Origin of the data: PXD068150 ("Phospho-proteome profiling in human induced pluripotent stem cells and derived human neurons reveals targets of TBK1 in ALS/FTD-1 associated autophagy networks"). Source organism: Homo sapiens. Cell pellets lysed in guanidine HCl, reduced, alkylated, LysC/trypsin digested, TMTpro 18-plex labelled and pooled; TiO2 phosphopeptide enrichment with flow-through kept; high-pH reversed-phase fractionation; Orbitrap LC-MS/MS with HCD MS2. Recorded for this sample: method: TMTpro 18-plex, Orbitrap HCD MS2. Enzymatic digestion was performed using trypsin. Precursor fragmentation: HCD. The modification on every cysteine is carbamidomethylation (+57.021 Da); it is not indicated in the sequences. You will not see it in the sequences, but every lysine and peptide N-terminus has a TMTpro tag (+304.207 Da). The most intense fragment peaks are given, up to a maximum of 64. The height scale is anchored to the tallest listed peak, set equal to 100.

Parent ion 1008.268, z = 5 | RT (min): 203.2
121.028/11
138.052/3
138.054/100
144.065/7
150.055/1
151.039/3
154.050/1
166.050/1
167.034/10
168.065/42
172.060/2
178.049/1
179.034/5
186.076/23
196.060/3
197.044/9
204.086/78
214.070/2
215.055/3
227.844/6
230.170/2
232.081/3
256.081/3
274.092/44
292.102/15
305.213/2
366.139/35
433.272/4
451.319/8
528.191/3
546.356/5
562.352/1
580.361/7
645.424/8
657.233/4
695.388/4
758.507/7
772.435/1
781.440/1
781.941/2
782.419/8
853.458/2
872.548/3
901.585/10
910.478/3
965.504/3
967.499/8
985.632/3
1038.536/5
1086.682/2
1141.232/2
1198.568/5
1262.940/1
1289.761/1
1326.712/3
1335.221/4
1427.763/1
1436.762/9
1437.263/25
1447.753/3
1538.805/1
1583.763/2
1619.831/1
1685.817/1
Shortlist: {"QLVLNLTGNTLCAGGASDEK carrying about 2368 Da of N-glycan of unsettled composition": "90%"}
What each peak is:
ion	m/z
ox HexNAc fragment	138.054
ox HexNAc	204.086
ox NeuAc-H2O	274.092
ox HexNAc-2H2O	168.065
ox HexHexNAc	366.139
Y1 2+ M+1	1437.263
ox HexNAc-H2O	186.076
ox NeuAc	292.102
Y1 2+	1436.762
y_4	782.419
b_3	645.424
y_1	451.319
y_7	967.499
ox HexNAc fragment	144.065
b_4	758.507
y_2	580.361
y_9	1198.568
y_8	1038.536
b_2	546.356
y_3	695.388
b_1	433.272
Y0 2+	1335.221
ox HexHexNAcNeuAc	657.233
y_6	910.478
ox Hex2HexNAc	528.191
b_6	985.632
b_5	872.548
y_5	853.458
whole tag	305.213
y_13	1583.763
b_7	1086.682
y_2-H2O	562.352